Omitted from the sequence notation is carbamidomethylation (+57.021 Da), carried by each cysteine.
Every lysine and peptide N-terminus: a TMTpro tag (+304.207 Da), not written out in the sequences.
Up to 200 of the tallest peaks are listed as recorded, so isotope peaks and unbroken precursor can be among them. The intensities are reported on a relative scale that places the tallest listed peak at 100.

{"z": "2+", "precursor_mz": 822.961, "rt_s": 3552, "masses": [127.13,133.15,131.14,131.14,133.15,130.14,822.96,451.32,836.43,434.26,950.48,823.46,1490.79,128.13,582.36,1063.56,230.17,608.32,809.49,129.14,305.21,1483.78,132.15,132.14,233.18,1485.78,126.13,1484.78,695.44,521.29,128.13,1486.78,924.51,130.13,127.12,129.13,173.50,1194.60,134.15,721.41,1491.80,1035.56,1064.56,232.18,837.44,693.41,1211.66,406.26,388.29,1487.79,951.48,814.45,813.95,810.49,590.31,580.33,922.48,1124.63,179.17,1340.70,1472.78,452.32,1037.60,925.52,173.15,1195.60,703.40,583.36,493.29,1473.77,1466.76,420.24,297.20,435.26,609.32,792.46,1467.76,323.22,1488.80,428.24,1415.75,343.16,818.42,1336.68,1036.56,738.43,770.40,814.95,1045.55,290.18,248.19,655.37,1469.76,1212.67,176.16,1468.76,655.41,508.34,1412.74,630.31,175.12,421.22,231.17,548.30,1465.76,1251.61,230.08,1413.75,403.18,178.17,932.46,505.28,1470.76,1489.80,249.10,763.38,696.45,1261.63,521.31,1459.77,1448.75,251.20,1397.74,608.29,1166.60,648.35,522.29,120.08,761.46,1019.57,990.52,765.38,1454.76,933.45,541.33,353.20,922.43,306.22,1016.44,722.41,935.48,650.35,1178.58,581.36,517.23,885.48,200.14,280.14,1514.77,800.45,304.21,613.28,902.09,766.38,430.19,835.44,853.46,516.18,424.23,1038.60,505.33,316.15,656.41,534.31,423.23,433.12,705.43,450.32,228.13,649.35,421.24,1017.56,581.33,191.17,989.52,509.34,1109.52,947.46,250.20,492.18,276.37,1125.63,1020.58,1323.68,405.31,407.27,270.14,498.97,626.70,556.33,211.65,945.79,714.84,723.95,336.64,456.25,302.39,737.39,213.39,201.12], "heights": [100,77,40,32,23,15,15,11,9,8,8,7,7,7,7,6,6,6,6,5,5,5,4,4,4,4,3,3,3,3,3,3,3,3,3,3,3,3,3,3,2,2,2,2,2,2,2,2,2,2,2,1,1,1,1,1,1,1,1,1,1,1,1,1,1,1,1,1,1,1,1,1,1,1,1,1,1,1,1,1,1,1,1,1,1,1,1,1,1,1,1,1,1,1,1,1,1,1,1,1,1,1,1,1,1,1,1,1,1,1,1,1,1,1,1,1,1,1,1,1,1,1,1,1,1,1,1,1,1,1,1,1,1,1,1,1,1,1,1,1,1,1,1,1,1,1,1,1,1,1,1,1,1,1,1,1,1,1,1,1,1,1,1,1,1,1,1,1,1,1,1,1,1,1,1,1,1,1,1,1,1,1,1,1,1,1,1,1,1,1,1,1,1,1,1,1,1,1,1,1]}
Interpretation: ESSIDNLMK (99%)
Share of listed intensity explained: 86%
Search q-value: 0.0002
Protein match: Protein S100-A5 (S100a5, P63083)
Species: Rattus norvegicus
Observed mass: 1643.907 Da
Residues the ladder does not order: none
Assigned peaks: 126.13 reporter, 127.12 reporter, 127.13 reporter, 128.13 reporter, 128.13 reporter, 129.13 reporter, 129.14 reporter, 130.13 reporter, 130.14 reporter, 131.14 reporter, 131.14 reporter, 132.14 reporter, 132.15 reporter, 133.15 reporter, 133.15 reporter, 134.15 reporter, 200.14 int(NL-CO), 201.12 int(SI), 228.13 int(NL), 230.08 int(DN), 305.21 intact tag, 306.22 intact tag+i, 316.15 int(SID), 343.16 int(IDN), 403.18 int(SSID), 406.26 a1, 407.27 a1+i, 430.19 int(SIDN), 434.26 b1, 435.26 b1+i, 451.32 y1, 452.32 y1+i, 456.25 int(IDNL), 493.29 a2, 521.29 b2, 522.29 b2+i, 580.33 a3, 581.33 a3+i, 582.36 y2, 583.36 y2+i, 590.31 b3-H2O, 608.32 b3, 609.32 b3+i, 693.41 a4, 695.44 y3, 696.45 y3+i, 703.40 b4-H2O, 721.41 b4, 722.41 b4+i, 792.46 y4-NH3, 809.49 y4, 810.49 y4+i, 813.95 prec-H2O²⁺, 818.42 b5-H2O, 822.96 prec²⁺, 823.46 prec²⁺+i, 836.43 b5, 837.44 b5+i, 922.48 a6, 924.51 y5, 925.52 y5+i, 932.46 b6-H2O, 933.45 b6-NH3, 950.48 b6, 951.48 b6+i, 1035.56 a7, 1036.56 a7+i, 1037.60 y6, 1038.60 y6+i, 1045.55 b7-H2O, 1063.56 b7, 1064.56 b7+i, 1124.63 y7, 1125.63 y7+i, 1166.60 a8, 1194.60 b8, 1195.60 b8+i, 1211.66 y8, 1212.67 y8+i

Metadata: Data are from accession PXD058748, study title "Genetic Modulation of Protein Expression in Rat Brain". Sample from Rattus norvegicus. Peptides were produced with trypsin as the protease. Acquired on Orbitrap Fusion with HCD.